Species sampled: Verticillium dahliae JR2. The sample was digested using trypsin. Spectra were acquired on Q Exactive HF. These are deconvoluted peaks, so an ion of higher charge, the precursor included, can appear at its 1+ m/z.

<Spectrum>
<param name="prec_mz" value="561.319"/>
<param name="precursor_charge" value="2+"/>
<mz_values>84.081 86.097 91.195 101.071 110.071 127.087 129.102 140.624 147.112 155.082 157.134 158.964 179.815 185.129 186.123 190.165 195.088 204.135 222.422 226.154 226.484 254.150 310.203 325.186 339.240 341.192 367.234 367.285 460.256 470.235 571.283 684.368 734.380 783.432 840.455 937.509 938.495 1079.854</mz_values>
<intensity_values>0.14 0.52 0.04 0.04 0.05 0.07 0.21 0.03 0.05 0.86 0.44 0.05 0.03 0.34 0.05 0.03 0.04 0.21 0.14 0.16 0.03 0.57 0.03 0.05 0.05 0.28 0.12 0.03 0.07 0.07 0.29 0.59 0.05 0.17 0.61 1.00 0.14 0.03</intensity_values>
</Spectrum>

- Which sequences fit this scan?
  IAPGVLTEHGK (confidence 0.99)

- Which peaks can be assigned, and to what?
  {"937.509": "y9", "155.082": "internal PG", "840.455": "y8", "684.368": "y6", "254.150": "internal PGV", "86.097": "immonium L/I", "157.134": "a2", "185.129": "b2", "571.283": "y5", "341.192": "y3", "129.102": "y1-H2O", "204.135": "y2", "783.432": "y7", "84.081": "immonium K-NH3", "367.234": "internal PGVL", "470.235": "y4", "460.256": "y9-H2O 2+", "127.087": "internal PG-CO", "186.123": "y2-H2O", "110.071": "immonium H", "147.112": "y1", "325.186": "internal APGV", "195.088": "internal HG"}

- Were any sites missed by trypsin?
  None.